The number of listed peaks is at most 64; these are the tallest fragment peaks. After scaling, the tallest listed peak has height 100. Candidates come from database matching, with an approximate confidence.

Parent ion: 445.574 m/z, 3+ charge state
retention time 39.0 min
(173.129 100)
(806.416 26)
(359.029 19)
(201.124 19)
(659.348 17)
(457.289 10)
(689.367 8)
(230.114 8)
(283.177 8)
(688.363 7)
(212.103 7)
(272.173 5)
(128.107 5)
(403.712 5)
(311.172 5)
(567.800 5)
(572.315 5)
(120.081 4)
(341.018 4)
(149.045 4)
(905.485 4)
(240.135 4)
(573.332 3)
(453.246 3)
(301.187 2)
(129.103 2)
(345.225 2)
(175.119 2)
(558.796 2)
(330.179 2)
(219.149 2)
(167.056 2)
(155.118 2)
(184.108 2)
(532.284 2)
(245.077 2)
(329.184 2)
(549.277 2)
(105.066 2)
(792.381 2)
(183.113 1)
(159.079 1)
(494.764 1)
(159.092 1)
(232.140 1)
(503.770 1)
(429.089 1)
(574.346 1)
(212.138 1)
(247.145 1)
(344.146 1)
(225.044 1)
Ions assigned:
- 175.12: y1
- 272.17: y2
- 457.29: y4
- 572.32: y5
- 659.35: y6
- 330.18: y6^2
- 806.42: y7
- 403.71: y7^2
- 905.49: y8
- 453.25: y8^2
- 503.77: y9^2
- 567.80: y11^2
- 201.12: b2
- 329.18: b4
- 494.76: y9-18^2
- 558.80: y11-18^2
- 183.11: b2-18
- 311.17: b4-18
- 173.13: a2
- 301.19: a4
- 212.10: internal AGT-18
- 219.15: internal VF-28
- 230.11: internal AGT
- 247.15: internal VF
- 283.18: internal GKP
- 120.08: imm(F)
Candidates:
- SIAGTVFSDGKPR 99%
Modified residues: none
Intensity explained: 75%
Protein: D-3-phosphoglycerate dehydrogenase (Pden_0814, A1B082)
Position in protein: 426-438
Protein's organism: Paracoccus denitrificans
Precursor neutral mass: 1333.700 Da
Residues the ladder does not order: S1-I2, A3-G4, G10-K11

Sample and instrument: The biological material was derived from Paracoccus denitrificans PD1222. Experimental condition: strain: PD1222; material: cells; time: mid-exponential phase; extract: SDS lysate, tryptic peptides (SP3). The enzyme used for digestion was trypsin. Acquired on Q Exactive.